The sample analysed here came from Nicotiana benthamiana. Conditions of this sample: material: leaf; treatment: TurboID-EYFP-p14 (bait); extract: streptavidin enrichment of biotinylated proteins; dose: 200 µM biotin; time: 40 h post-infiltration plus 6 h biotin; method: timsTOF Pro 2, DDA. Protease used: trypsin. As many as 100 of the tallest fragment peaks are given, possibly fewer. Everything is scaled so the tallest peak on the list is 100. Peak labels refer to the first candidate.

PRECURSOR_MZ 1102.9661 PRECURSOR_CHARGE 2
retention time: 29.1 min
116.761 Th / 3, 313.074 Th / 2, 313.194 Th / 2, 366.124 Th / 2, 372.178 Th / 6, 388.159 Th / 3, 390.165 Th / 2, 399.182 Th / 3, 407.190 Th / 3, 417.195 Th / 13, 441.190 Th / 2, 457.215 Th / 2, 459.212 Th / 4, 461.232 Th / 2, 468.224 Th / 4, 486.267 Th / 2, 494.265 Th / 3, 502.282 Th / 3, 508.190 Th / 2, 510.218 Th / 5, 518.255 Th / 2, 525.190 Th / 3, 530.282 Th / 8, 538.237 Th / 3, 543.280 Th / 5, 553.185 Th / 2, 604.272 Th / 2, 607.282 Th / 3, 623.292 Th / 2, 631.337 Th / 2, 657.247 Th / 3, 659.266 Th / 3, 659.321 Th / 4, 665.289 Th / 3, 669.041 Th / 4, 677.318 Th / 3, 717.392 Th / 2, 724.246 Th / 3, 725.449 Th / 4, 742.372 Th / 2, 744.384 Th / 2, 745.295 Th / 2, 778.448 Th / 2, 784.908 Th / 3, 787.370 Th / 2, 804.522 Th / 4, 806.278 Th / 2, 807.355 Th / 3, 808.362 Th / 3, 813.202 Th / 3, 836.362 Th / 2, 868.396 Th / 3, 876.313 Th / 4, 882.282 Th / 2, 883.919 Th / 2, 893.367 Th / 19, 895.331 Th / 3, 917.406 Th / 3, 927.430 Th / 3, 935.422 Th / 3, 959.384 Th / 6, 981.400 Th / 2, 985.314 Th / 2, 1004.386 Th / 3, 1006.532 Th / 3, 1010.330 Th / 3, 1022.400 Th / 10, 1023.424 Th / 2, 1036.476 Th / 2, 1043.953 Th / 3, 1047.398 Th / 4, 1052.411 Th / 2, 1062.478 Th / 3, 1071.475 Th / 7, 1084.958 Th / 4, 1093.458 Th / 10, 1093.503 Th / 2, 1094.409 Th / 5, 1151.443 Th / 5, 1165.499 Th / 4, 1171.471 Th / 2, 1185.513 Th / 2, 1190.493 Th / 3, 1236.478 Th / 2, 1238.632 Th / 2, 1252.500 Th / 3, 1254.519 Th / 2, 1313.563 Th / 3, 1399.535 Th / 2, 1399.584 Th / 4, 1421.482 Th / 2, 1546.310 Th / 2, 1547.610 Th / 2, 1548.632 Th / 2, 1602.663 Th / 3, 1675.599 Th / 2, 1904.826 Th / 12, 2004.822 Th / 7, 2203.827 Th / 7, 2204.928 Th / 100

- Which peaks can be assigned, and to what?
  607.282 is y5; 836.362 is y7 +DN; 893.367 is y8 +G; 1022.400 is y9 +E; 1151.443 is y10 +E; 1252.500 is y11 +T; 1399.584 is y12 +F; 959.384 is y16++; 2004.822 is y17 +S; 417.195 is b4; 530.282 is b5 +L; 659.321 is b6 +E; 543.280 is y5-CH4SO; 1004.386 is y9-H2O; 399.182 is b4-H2O; 935.422 is b8-H2O; 1036.476 is b9-H2O; 1165.499 is b10-H2O; 2204.928 is prec; 372.178 is int(ELE); 459.212 is int(SELE)

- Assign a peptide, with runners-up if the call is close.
  SLSELEM(ox)FTEEGDNM(ox)DTPK
Chance of being right: 0.99